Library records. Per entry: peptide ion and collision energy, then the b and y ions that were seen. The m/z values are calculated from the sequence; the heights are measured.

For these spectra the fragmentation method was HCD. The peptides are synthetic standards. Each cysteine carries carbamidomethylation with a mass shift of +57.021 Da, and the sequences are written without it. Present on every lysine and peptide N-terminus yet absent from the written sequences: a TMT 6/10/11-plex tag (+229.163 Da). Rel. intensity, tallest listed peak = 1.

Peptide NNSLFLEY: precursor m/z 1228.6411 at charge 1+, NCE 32
[
344.213 / 0.150 (b1);
458.256 / 0.190 (b2);
545.288 / 0.510 (b3);
658.372 / 0.750 (b4);
805.441 / 1.000 (b5);
918.525 / 0.530 (b6);
1047.567 / 0.500 (b7)
]

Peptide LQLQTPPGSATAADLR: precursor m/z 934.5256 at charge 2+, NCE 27
[
175.119 / 0.130 (y1);
288.203 / 1.000 (y2);
343.254 / 0.280 (b1);
403.230 / 0.020 (y3);
471.313 / 0.390 (b2);
474.267 / 0.010 (y4);
528.278 / 0.040 (y11++);
545.304 / 0.020 (y5);
584.397 / 0.220 (b3);
646.352 / 0.020 (y6);
712.456 / 0.460 (b4);
717.389 / 0.020 (y7);
804.421 / 0.010 (y8);
813.503 / 0.520 (b5);
861.442 / 0.040 (y9);
910.556 / 0.010 (b6);
958.495 / 0.090 (y10);
1055.548 / 0.630 (y11);
1064.630 / 0.020 (b8);
1151.662 / 0.020 (b9);
1156.596 / 0.190 (y12);
1222.699 / 0.020 (b10);
1284.654 / 0.130 (y13);
1323.747 / 0.020 (b11);
1394.784 / 0.010 (b12);
1397.738 / 0.120 (y14);
1465.821 / 0.020 (b13);
1525.797 / 0.110 (y15);
1580.848 / 0.160 (b14);
1693.932 / 0.030 (b15)
]

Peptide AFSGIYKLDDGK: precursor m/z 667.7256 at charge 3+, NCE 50
[
301.207 / 1.000 (b1);
376.276 / 0.140 (y1);
433.297 / 0.830 (y2);
448.276 / 0.440 (b2);
535.308 / 0.480 (b3);
548.324 / 0.260 (y3);
592.329 / 0.960 (b4);
663.351 / 0.130 (y4);
705.413 / 0.360 (b5);
776.435 / 0.160 (y5);
777.451 / 0.050 (y10++);
868.477 / 0.130 (b6);
1296.756 / 0.020 (y7)
]

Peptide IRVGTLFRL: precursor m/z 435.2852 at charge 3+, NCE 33
[
132.102 / 0.217 (y1);
250.181 / 0.782 (b2++);
274.681 / 0.130 (y4++);
288.203 / 0.087 (y2);
325.205 / 0.087 (y5++);
328.226 / 0.087 (b4++);
343.254 / 0.391 (b1);
378.750 / 0.348 (b5++);
481.301 / 0.174 (y8++);
508.826 / 1.000 (b7++);
548.355 / 0.782 (y4);
649.403 / 0.435 (y5);
706.425 / 0.695 (y6);
805.493 / 0.261 (y7);
869.577 / 0.130 (b6)
]

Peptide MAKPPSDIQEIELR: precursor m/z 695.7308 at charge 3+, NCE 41
[
175.119 / 0.640 (y1);
288.203 / 0.740 (y2);
361.211 / 0.490 (b1);
395.257 / 0.380 (b3++);
417.246 / 0.070 (y3);
432.248 / 0.380 (b2);
443.783 / 0.040 (b4++);
530.330 / 0.220 (y4);
535.825 / 0.060 (b6++);
593.339 / 1.000 (b7++);
600.317 / 0.020 (y10++);
648.843 / 0.050 (y11++);
649.881 / 0.150 (b8++);
659.372 / 0.090 (y5);
713.910 / 0.190 (b9++);
778.431 / 0.150 (b10++);
787.431 / 0.080 (y6);
789.506 / 0.110 (b3);
827.472 / 0.030 (y12++);
834.973 / 0.010 (b11++);
862.991 / 0.020 (y13++);
900.515 / 0.420 (y7);
1015.542 / 0.060 (y8);
1102.574 / 0.060 (y9);
1185.670 / 0.020 (b7);
1199.627 / 0.130 (y10);
1296.679 / 0.300 (y11)
]

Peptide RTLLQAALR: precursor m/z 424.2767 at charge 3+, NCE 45
[
175.119 / 1.000 (y1);
193.639 / 0.170 (b1++);
244.163 / 0.140 (b2++);
288.203 / 0.130 (y2);
300.705 / 0.100 (b3++);
357.247 / 0.140 (b4++);
359.240 / 0.190 (y3);
386.271 / 0.050 (b1);
421.276 / 0.540 (b5++);
430.277 / 0.350 (y4);
456.795 / 0.100 (b6++);
487.319 / 0.040 (b2);
492.314 / 0.020 (b7++);
558.336 / 0.170 (y5);
600.403 / 0.070 (b3);
671.420 / 0.110 (y6);
713.487 / 0.120 (b4);
784.504 / 0.050 (y7);
841.546 / 0.110 (b5);
885.552 / 0.070 (y8);
912.583 / 0.030 (b6)
]

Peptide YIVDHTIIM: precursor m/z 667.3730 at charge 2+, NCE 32
[
263.142 / 0.047 (y2);
393.234 / 0.024 (b1);
429.240 / 0.435 (b5++);
471.260 / 0.282 (y8++);
479.763 / 1.000 (b6++);
506.318 / 0.035 (b2);
536.305 / 0.188 (b7++);
592.847 / 0.094 (b8++);
605.386 / 0.047 (b3);
720.413 / 0.376 (b4);
857.472 / 0.071 (b5);
958.520 / 0.047 (b6)
]

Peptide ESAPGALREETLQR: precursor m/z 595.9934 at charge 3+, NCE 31
[
175.119 / 0.400 (y1);
517.282 / 0.400 (b3);
635.349 / 0.600 (y11++);
685.859 / 0.600 (b11++);
714.384 / 0.400 (y13++);
742.393 / 1.000 (b6);
775.394 / 0.200 (y6);
806.431 / 1.000 (b13++)
]

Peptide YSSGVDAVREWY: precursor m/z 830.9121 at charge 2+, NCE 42
[
182.081 / 0.030 (y1);
368.160 / 0.040 (y2);
393.234 / 0.250 (b1);
480.266 / 0.160 (b2);
567.298 / 0.130 (b3);
582.814 / 0.060 (b9++);
624.319 / 0.380 (b4);
653.304 / 0.060 (y4);
723.387 / 0.170 (b5);
740.375 / 0.020 (b11++);
752.373 / 0.030 (y5);
823.410 / 0.670 (y6);
838.414 / 1.000 (b6);
909.452 / 0.400 (b7);
938.437 / 0.050 (y7);
1008.520 / 0.120 (b8);
1094.526 / 0.060 (y9);
1181.559 / 0.060 (y10);
1268.591 / 0.140 (y11)
]

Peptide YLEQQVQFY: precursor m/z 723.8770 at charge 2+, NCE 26
[
182.081 / 0.170 (y1);
329.150 / 0.360 (y2);
393.234 / 0.050 (b1);
457.208 / 0.080 (y3);
506.318 / 0.130 (b2);
635.360 / 0.320 (b3);
763.419 / 0.340 (b4);
891.477 / 1.000 (b5);
990.546 / 0.890 (b6);
1118.604 / 0.820 (b7);
1265.673 / 0.020 (b8)
]

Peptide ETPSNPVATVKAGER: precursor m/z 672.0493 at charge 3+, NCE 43
[
175.119 / 0.570 (y1);
304.162 / 0.030 (y2);
359.213 / 0.830 (b1);
361.183 / 0.090 (y3);
395.243 / 0.020 (y5++);
432.220 / 0.110 (y4);
444.777 / 0.040 (y6++);
460.260 / 0.920 (b2);
530.819 / 0.090 (y8++);
557.313 / 0.010 (b3);
580.353 / 0.020 (y9++);
628.880 / 0.240 (y10++);
644.345 / 0.310 (b4);
685.901 / 0.050 (y11++);
758.388 / 1.000 (b5);
777.944 / 0.140 (y13++);
789.478 / 0.100 (y5);
791.964 / 0.010 (b11++);
828.468 / 0.060 (y14++);
855.441 / 0.020 (b6);
888.546 / 0.070 (y6);
920.514 / 0.040 (b14++);
954.509 / 0.040 (b7);
989.594 / 0.140 (y7);
1025.547 / 0.030 (b8);
1060.631 / 0.310 (y8);
1159.700 / 0.080 (y9);
1225.663 / 0.010 (b10);
1256.752 / 0.190 (y10);
1370.795 / 0.020 (y11);
1457.827 / 0.030 (y12)
]